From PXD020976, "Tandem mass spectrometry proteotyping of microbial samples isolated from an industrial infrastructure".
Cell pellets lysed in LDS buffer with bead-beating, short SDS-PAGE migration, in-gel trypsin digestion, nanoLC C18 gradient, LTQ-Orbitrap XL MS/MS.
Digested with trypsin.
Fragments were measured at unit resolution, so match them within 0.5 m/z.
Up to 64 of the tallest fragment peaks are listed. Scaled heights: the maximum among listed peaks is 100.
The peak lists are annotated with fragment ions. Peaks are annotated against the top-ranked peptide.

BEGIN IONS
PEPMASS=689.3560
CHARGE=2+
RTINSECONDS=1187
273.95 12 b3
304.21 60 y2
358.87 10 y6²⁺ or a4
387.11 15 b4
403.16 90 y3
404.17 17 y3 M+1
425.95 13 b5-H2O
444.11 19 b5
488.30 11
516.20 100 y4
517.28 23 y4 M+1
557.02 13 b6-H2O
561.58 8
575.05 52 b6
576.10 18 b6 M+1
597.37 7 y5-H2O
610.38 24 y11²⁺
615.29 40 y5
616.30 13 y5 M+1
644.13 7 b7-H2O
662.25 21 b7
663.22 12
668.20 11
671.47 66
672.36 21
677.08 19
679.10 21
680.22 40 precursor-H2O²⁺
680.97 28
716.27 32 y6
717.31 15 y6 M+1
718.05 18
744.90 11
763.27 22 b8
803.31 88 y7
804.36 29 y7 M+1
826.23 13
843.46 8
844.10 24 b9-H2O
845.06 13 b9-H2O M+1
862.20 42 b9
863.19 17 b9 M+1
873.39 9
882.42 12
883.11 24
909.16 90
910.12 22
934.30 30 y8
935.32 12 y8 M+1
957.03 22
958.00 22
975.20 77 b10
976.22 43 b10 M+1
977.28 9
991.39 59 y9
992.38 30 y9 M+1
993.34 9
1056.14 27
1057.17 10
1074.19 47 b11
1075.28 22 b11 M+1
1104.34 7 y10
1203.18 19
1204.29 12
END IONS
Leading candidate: SADLGMSTVLVER (near certain, 99%)
PTMs: none
Calculated monoisotopic mass: 1376.6970 Da
Precursor error: +0.3 ppm
Explained intensity: 69%
From protein: Dihydrolipoyl dehydrogenase (lpdA, A0A7X2HMJ4)
Residues: 138-150
Observed mass: 1376.697 Da
Order not shown by the fragments: S1-A2, E12-R13